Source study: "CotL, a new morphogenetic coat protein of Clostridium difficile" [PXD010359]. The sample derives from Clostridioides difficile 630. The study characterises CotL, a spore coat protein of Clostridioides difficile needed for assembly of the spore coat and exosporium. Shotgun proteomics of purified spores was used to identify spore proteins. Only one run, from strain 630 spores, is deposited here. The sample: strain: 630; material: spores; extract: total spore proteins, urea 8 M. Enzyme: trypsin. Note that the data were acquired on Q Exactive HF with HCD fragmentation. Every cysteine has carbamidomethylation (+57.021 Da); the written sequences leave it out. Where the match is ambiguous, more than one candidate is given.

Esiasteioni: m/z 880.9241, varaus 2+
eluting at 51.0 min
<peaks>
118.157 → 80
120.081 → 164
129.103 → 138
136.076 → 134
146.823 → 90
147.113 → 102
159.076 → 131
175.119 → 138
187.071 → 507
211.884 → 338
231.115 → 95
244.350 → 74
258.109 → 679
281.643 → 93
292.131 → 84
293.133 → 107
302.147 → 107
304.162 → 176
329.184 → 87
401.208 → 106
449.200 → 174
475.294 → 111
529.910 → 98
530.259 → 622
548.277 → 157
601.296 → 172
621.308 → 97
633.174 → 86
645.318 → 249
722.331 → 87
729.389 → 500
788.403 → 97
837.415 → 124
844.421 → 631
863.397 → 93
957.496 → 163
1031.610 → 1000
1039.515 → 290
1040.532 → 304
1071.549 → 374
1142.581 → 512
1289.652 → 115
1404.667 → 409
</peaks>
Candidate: GEAVDFANIDKAPEER, 0.99
Chemical formula: C75H117N21O28
Mass error: -2.3 ppm
Intensity explained: 56%
Cleavages seen: 13 of 15
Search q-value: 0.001
From protein: Elongation factor Tu (tuf1, Q18CE4)
Peptide ends: one end was not made by the enzyme
Explained peaks: y1 175.119 | y2 304.162 | y4 530.259 | y5 601.296 | y6 729.389 | y7 844.421 | y8 957.496 | y9 1071.549 | y10 1142.581 | y11 1289.652 | y11^2+ 645.318 | y12 1404.667 | b2 187.071 | b3 258.109 | a2 159.076 | imm F 120.081